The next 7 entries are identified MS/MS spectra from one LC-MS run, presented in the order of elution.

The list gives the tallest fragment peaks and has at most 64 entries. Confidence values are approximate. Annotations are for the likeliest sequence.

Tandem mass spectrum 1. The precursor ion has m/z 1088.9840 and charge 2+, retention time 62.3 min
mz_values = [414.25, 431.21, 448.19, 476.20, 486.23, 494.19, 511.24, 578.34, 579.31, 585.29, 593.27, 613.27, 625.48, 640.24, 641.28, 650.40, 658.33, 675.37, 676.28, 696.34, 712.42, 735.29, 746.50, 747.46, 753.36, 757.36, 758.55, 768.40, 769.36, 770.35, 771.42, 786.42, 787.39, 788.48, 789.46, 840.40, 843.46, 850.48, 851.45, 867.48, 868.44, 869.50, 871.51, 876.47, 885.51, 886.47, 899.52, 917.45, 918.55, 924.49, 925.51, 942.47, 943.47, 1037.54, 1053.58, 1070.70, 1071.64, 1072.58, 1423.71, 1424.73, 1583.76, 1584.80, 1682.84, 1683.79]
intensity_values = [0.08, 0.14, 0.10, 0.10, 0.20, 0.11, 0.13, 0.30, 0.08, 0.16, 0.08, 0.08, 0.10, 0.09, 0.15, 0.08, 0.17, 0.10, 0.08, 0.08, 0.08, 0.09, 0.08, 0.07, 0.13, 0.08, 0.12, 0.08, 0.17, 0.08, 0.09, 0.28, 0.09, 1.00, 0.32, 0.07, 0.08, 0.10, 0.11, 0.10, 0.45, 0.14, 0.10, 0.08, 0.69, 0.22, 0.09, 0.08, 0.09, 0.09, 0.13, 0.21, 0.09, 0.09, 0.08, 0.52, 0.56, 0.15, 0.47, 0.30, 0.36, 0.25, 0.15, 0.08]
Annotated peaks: [(1423.71, "y(12)"), (1583.76, "y(13)"), (1424.73, "y(12) isotope"), (1584.80, "y(13) isotope"), (1682.84, "y(14)"), (753.36, "b(6)"), (494.19, "b(4)"), (476.20, "b(4)-H2O"), (850.48, "b(7)"), (1037.54, "y(9)"), (735.29, "b(6)-H2O"), (876.47, "y(7)-NH3"), (650.40, "y(5)"), (1683.79, "y(14) isotope"), (593.27, "b(5)"), (712.42, "y(12) 2+")]
Peptide: EHNIVC(cam)PEC(cam)GSQDFTNIR at M+1
P(correct): 0.90

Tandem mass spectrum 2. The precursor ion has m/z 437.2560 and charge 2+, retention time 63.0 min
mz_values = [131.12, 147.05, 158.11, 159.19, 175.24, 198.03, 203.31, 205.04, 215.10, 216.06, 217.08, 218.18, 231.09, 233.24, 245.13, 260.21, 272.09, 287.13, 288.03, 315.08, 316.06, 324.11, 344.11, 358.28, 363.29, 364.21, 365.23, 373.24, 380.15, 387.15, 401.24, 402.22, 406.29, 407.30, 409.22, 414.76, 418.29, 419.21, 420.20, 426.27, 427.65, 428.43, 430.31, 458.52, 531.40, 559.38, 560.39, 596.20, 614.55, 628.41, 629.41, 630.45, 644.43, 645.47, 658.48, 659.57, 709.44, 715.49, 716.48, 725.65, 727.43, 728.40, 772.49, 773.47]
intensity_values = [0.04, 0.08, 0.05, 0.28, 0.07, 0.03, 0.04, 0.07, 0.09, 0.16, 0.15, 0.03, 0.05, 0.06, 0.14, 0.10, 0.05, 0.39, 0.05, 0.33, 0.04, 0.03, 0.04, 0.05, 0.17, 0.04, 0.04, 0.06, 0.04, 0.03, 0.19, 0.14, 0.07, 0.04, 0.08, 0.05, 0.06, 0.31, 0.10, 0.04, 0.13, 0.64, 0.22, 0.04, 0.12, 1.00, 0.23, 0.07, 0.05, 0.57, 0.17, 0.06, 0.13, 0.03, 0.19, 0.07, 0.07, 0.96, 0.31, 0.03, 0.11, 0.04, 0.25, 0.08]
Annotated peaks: [(559.38, "y(5)"), (715.49, "y(7)"), (428.43, "parent-H2O 2+"), (315.08, "b(4)"), (716.48, "y(7) isotope"), (159.19, "b(2)"), (772.49, "y(8)"), (560.39, "y(5) isotope"), (430.31, "y(4)"), (658.48, "y(6)"), (216.06, "b(3)"), (727.43, "b(8)"), (260.21, "y(2)"), (773.47, "y(8) isotope"), (147.05, "y(1)"), (659.57, "y(6) isotope"), (709.44, "b(8)-H2O"), (373.24, "y(3)"), (358.28, "y(7) 2+"), (131.12, "a(2)"), (426.27, "b(5)-H2O"), (728.40, "b(8) isotope"), (198.03, "b(3)-H2O")]
Peptide: TGGVEGLLK
P(correct): 0.99

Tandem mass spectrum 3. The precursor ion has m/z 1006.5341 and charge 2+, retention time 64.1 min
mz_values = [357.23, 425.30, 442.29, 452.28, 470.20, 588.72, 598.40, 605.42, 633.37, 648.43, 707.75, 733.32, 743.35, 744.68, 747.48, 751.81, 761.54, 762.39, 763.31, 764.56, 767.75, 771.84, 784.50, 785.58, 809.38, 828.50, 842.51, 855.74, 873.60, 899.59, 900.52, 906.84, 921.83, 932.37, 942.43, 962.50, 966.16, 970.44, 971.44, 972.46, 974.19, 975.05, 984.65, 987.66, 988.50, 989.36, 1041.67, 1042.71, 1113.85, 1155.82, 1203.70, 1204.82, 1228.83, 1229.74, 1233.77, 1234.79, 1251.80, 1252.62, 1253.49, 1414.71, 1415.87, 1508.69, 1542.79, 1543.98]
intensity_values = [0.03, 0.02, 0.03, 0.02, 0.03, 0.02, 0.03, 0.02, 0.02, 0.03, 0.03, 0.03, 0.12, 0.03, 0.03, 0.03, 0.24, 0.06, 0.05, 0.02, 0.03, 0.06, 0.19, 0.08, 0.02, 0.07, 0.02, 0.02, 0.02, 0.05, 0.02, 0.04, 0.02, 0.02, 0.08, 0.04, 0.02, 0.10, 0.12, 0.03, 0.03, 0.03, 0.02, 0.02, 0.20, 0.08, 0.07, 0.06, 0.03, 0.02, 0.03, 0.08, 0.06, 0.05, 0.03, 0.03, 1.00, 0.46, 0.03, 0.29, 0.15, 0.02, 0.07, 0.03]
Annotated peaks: [(1251.80, "y(12)"), (1252.62, "y(12) isotope"), (1414.71, "y(13)"), (761.54, "b(7)"), (784.50, "y(7)"), (1415.87, "y(13) isotope"), (743.35, "b(7)-H2O"), (971.44, "b(9)"), (970.44, "y(9)"), (785.58, "y(7) isotope"), (1041.67, "y(10)"), (1542.79, "y(14)"), (1228.83, "b(12)"), (762.39, "b(7) isotope"), (899.59, "y(8)"), (1229.74, "b(12) isotope"), (1113.85, "b(11)"), (470.20, "b(5)"), (744.68, "b(7)-NH3"), (1233.77, "y(12)-H2O"), (972.46, "b(9) isotope"), (442.29, "a(5)"), (357.23, "b(4)"), (598.40, "b(6)"), (1543.98, "y(14) isotope"), (452.28, "b(5)-H2O"), (900.52, "y(8) isotope")]
Peptide: GLGEIKYPLAADTNHAVSR
P(correct): 0.99

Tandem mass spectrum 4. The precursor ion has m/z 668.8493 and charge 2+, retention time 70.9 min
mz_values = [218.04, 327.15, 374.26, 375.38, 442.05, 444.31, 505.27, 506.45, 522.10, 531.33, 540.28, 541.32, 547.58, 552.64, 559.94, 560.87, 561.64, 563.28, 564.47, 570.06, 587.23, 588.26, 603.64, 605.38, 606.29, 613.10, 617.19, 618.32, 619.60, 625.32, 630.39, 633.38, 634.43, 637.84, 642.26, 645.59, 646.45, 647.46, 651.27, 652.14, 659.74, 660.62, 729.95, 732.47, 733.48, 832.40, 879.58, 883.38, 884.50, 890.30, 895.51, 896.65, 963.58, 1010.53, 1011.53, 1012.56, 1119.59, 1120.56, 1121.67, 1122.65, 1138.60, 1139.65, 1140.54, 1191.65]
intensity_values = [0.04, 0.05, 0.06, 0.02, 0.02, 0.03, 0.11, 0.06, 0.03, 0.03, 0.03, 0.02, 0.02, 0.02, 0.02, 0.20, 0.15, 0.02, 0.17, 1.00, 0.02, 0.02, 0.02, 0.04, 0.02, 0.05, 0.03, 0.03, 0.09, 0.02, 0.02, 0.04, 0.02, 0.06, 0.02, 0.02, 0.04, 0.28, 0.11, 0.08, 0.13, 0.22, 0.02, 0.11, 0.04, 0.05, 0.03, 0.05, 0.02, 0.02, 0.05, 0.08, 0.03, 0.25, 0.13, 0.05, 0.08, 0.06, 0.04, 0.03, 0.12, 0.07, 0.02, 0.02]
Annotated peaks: [(570.06, "y(10) 2+"), (1010.53, "y(9)"), (1011.53, "y(9) isotope"), (659.74, "parent-H2O 2+"), (1138.60, "y(10)"), (732.47, "y(7)"), (505.27, "y(5)"), (619.60, "y(11) 2+"), (1119.59, "b(10)"), (1139.65, "y(10) isotope"), (374.26, "y(4)"), (895.51, "y(8)"), (327.15, "b(3)"), (832.40, "b(7)"), (605.38, "b(5)"), (218.04, "y(2)"), (733.48, "y(7) isotope"), (618.32, "y(6)"), (963.58, "b(8)"), (606.29, "b(5) isotope"), (588.26, "b(5)-NH3"), (375.38, "y(4) isotope")]
Peptide: VVQN(deam)YNIMGVAK
P(correct): 0.98

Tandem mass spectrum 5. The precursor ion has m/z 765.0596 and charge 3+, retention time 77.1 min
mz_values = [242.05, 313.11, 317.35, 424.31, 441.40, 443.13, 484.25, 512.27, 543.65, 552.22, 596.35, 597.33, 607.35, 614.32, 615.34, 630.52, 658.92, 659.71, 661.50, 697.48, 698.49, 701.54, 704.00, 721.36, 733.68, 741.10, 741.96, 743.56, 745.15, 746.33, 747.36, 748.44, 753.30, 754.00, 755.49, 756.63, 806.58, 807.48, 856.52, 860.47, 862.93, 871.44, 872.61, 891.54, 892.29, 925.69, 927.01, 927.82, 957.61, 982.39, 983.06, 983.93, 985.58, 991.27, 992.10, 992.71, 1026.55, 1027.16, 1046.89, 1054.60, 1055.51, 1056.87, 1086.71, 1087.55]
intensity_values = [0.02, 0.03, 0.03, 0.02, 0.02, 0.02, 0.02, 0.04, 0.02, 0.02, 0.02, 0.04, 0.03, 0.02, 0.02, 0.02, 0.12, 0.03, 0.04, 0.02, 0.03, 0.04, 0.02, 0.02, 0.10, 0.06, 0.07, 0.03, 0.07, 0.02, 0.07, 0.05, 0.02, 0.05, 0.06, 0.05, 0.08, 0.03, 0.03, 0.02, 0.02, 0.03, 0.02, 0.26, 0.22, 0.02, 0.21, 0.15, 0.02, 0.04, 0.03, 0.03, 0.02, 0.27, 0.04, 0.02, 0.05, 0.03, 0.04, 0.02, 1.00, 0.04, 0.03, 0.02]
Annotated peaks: [(1055.51, "y(21) 2+"), (991.27, "y(19) 2+"), (891.54, "y(17) 2+"), (927.01, "y(18) 2+"), (806.58, "y(15) 2+"), (741.10, "y(14) 2+"), (1026.55, "y(20) 2+"), (512.27, "b(6)"), (317.35, "y(3)"), (871.44, "y(8)"), (313.11, "b(4)"), (985.58, "y(9)"), (872.61, "y(8) isotope"), (862.93, "y(16) 2+"), (441.40, "b(5)")]
Peptide: ALGAQAGIMISASHNPVQDN(deam)GIK
P(correct): 0.85

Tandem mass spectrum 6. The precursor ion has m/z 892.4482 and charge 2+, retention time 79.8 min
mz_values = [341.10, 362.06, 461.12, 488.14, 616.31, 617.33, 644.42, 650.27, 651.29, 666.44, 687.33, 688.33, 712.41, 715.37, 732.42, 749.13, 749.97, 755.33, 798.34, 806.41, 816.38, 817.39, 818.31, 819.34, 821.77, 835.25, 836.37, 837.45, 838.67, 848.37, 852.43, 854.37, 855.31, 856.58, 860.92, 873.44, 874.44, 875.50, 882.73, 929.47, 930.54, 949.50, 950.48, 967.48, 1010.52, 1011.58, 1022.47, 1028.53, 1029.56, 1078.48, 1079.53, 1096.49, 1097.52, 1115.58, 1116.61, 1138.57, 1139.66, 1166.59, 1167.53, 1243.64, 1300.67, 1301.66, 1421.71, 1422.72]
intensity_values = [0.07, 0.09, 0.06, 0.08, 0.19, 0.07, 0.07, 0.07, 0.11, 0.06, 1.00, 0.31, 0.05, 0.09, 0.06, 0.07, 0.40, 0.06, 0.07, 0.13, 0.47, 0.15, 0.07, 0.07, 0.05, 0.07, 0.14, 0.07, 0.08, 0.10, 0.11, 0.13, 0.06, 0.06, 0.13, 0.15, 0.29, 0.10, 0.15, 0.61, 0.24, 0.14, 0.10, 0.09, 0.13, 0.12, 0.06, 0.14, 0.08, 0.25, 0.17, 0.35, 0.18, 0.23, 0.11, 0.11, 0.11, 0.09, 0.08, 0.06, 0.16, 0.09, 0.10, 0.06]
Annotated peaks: [(687.33, "y(6)"), (929.47, "y(8)"), (816.38, "y(7)"), (1096.49, "b(10)"), (688.33, "y(6) isotope"), (1078.48, "b(10)-H2O"), (930.54, "y(8) isotope"), (1115.58, "y(10)"), (1079.53, "b(10)-H2O isotope"), (1300.67, "y(12)"), (882.73, "parent-H2O 2+"), (817.39, "y(7) isotope"), (836.37, "b(8)-H2O"), (1028.53, "y(9)"), (949.50, "b(9)-H2O"), (1010.52, "y(9)-H2O"), (854.37, "b(8)"), (651.29, "b(6)-NH3"), (1116.61, "y(10) isotope"), (1421.71, "b(13)"), (967.48, "b(9)"), (1301.66, "y(12) isotope"), (362.06, "y(3)"), (1029.56, "y(9) isotope"), (650.27, "b(6)-H2O"), (798.34, "y(7)-H2O"), (855.31, "b(8) isotope"), (755.33, "b(7)"), (1422.72, "b(13) isotope"), (461.12, "y(4)"), (1243.64, "y(11)"), (856.58, "y(15) 2+"), (732.42, "y(13) 2+")]
Peptide: ATFYGQSVLEPEVTNK at M+1
P(correct): 0.99

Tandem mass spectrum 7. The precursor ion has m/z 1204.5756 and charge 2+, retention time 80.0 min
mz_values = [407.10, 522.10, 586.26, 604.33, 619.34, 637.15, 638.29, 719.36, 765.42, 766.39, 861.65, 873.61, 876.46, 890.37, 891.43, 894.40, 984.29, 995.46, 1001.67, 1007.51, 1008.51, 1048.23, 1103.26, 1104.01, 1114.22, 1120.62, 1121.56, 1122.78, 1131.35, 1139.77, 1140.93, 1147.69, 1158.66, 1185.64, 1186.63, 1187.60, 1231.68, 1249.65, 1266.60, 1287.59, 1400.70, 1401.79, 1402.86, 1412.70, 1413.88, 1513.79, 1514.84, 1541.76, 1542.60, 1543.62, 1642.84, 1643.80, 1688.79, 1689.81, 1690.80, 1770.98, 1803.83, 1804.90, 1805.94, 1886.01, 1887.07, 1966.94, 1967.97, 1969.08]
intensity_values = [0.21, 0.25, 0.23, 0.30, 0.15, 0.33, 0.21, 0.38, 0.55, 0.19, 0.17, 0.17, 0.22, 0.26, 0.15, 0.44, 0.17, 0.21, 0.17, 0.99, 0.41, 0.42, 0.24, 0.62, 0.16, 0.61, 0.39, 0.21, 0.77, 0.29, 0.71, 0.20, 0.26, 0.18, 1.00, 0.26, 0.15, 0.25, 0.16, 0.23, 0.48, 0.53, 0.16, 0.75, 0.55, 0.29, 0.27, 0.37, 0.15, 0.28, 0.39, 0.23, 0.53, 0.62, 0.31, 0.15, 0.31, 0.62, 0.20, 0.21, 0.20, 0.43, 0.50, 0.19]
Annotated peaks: [(1007.51, "y(8)"), (1131.35, "b(18) 2+"), (1412.70, "y(11)"), (1689.81, "y(13) isotope"), (1120.62, "y(9)"), (1413.88, "y(11) isotope"), (765.42, "y(6)"), (1688.79, "y(13)"), (1967.97, "y(15) isotope"), (1400.70, "b(11)"), (894.40, "y(7)"), (1966.94, "y(15)"), (1048.23, "y(16) 2+"), (1008.51, "y(8) isotope"), (1121.56, "y(9) isotope"), (1642.84, "b(13)"), (719.36, "b(6)"), (1541.76, "y(12)"), (637.15, "y(5)"), (1803.83, "y(14)"), (604.33, "b(5)"), (1513.79, "b(12)"), (1514.84, "b(12) isotope"), (1158.66, "b(9)"), (1249.65, "y(10)"), (1103.26, "y(17)-H2O 2+"), (1643.80, "b(13) isotope"), (586.26, "b(5)-H2O"), (1287.59, "b(10)"), (876.46, "y(7)-H2O"), (407.10, "y(3)"), (995.46, "b(8)"), (1886.01, "b(15)"), (1147.69, "y(18) 2+"), (1887.07, "b(15) isotope"), (766.39, "y(6) isotope"), (984.29, "y(15) 2+"), (1770.98, "b(14)"), (619.34, "y(5)-H2O"), (1542.60, "y(12) isotope"), (1231.68, "y(10)-H2O")]
Peptide: LAQKYDFEYEILEKDDMEK at M+1
P(correct): 0.99

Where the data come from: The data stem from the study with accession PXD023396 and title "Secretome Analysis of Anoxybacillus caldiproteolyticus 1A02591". Sample: Thermaerobacillus caldiproteolyticus. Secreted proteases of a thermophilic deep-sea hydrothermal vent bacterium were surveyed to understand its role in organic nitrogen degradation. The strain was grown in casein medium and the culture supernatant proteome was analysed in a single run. Recorded for this sample: strain: 1A02591; material: culture supernatant (secretome); medium: casein medium (0.3% casein, 0.2% yeast extract, artificial seawater, pH 7.5); time: 12 h growth at 55°C; extract: TCA/acetone precipitated proteins, trypsin digest; genome: JAEILW000000000. Enzyme: trypsin. Fragment spectra were generated by CID and measured on LTQ Orbitrap Elite. Fragment masses are of low resolution, good to about 0.5 m/z.